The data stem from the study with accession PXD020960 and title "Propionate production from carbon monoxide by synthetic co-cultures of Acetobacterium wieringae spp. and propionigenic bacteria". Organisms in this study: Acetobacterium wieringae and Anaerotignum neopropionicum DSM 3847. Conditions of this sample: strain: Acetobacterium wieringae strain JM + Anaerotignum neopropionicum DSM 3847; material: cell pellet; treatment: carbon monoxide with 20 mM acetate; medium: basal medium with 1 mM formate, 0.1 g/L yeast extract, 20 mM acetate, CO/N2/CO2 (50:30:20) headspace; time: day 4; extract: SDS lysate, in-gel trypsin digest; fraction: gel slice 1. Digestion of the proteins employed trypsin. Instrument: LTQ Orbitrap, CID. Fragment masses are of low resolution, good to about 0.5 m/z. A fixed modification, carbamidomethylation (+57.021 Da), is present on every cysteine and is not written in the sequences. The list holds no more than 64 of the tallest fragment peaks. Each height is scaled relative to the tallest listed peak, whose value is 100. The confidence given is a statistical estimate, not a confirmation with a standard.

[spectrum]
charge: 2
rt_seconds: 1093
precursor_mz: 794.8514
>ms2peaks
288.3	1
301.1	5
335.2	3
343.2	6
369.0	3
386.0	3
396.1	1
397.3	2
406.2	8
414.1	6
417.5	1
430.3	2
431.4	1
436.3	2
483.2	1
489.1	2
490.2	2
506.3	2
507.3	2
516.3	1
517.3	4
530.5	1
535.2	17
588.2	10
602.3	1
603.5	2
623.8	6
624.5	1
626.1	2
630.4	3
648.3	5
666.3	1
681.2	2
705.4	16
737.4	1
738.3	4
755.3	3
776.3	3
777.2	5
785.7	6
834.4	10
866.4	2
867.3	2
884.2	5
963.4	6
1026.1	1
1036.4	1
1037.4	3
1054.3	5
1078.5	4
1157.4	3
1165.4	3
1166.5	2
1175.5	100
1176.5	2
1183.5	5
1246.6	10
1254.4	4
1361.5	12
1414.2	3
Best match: INDAPDEEGLEACR
Estimated probability: 99%
PTMs: only the fixed ones
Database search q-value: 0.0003
Source protein: Flavodoxin (FXB42_15420, A0A5D0WIV0)
Residues: 121-134
Species: Acetobacterium wieringae
Residues whose order the peaks leave open: I1-N2, C13-R14
Annotation: 335.2 y2; 406.2 y3; 535.2 y4; 648.3 y5; 705.4 y6; 834.4 y7; 963.4 y8; 1078.5 y9; 1175.5 y10; 588.2 y10^2+; 1246.6 y11; 623.8 y11^2+; 1361.5 y12; 343.2 b3; 414.1 b4; 755.3 b7; 884.2 b8; 1054.3 b10; 1183.5 b11; 517.3 y4-H2O; 630.4 y5-H2O; 1157.4 y10-H2O; 397.3 b4-NH3; 1036.4 b10-H2O; 1037.4 b10-NH3; 1165.4 b11-H2O; 785.7 p-H2O^2+; 1176.5 y10 13C